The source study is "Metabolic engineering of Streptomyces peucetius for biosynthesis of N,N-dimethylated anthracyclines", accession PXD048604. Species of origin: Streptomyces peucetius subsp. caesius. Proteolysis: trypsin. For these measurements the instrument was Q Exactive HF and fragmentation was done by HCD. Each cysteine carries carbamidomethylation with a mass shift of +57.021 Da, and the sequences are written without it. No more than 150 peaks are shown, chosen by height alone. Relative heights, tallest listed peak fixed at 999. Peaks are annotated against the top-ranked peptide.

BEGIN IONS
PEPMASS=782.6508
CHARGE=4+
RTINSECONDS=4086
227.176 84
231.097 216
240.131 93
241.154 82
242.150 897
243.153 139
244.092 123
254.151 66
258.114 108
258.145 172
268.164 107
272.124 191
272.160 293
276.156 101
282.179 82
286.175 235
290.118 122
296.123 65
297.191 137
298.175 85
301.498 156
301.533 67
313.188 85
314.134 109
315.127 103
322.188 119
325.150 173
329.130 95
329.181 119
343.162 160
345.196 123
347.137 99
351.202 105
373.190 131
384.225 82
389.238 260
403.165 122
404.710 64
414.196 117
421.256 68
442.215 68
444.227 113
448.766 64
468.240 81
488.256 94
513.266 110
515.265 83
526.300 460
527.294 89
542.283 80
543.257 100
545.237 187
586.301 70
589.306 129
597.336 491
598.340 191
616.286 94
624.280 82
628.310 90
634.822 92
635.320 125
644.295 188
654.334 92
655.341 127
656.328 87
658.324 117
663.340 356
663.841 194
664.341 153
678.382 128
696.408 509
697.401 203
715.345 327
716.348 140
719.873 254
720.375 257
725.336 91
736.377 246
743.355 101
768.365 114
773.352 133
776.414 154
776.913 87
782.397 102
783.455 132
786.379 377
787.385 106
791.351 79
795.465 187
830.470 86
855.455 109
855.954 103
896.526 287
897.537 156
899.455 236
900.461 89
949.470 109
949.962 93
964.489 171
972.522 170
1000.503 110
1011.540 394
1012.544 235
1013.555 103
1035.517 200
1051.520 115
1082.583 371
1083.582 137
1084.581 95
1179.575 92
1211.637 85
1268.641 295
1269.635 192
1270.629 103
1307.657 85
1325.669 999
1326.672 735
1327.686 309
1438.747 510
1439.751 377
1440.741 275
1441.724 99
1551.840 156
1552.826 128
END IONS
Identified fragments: 276.16 [y2 +EK] | 389.24 [y3 +L] | 526.30 [y4 +H] | 597.34 [y5 +A] | 696.41 [y6 +V] | 795.47 [y7 +V] | 896.53 [y8 +T] | 448.77 [y8++] | 1011.54 [y9 +D] | 1082.58 [y10 +A] | 1211.64 [y11 +E] | 1268.64 [y12 +G] | 634.82 [y12++] | 1325.67 [y13 +G] | 663.34 [y13++] | 1438.75 [y14 +L] | 719.87 [y14++] | 1551.84 [y15 +I] | 776.41 [y15++] | 855.46 [y17++ +SA] | 949.47 [y19++ +GM] | 242.15 [b3 +GLA] | 373.19 [b4 +M] | 444.23 [b5 +A] | 644.30 [b7 +EA] | 715.35 [b8 +A] | 786.38 [b9 +A] | 899.46 [b10 +I] | 1000.50 [b11 +T] | 258.15 [y2-H2O] | 678.38 [y6-H2O] | 1307.66 [y13-H2O] | 654.33 [y13-H2O++] | 768.37 [b9-H2O] | 345.20 [a4] | 972.52 [a11] | 227.18 [internal IL] | 231.10 [internal TE] | 244.09 [internal GGE] | 254.15 [internal SAI-H2O] | 268.16 [internal AIT-H2O] | 272.12 [internal AEA] | 272.16 [internal SAI] | 286.18 [internal AIT] | 290.12 [internal TGM] | 315.13 [internal GGEA] | 322.19 [internal AHL] | 343.16 [internal AEAA] | 347.14 [internal GMSA] | 403.17 [internal AMAE] | 421.26 [internal VAHL] | 243.15 [b3 isotope] | 598.34 [y5 isotope] | 635.32 [y12++ isotope] | 663.84 [y13++ isotope] | 664.34 [y13++ 2nd isotope] | 716.35 [b8 isotope] | 720.38 [y14++ isotope] | 776.91 [y15++ isotope] | 787.39 [b9 isotope] | 855.95 [y17++ isotope] | 900.46 [b10 isotope] | 1012.54 [y9 isotope] | 1013.56 [y9 2nd isotope] | 1083.58 [y10 isotope] | 1084.58 [y10 2nd isotope] | 1269.64 [y12 isotope] | 1270.63 [y12 2nd isotope] | 1326.67 [y13 isotope] | 1327.69 [y13 2nd isotope] | 1439.75 [y14 isotope]
Best candidate: GLAMAEAAAITETGMSAILGGEADTVVAHLEK
Conf.: 0.99
Runners-up: none in contention
Elemental formula: C133H223N35O47S2; Precursor mass error: +5.2 ppm; Share of listed intensity explained: 72%; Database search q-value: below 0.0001; Residues the ladder does not order: G1-A3, E6-A7, E12-T13, G14-M15, S16-A17, E31-K32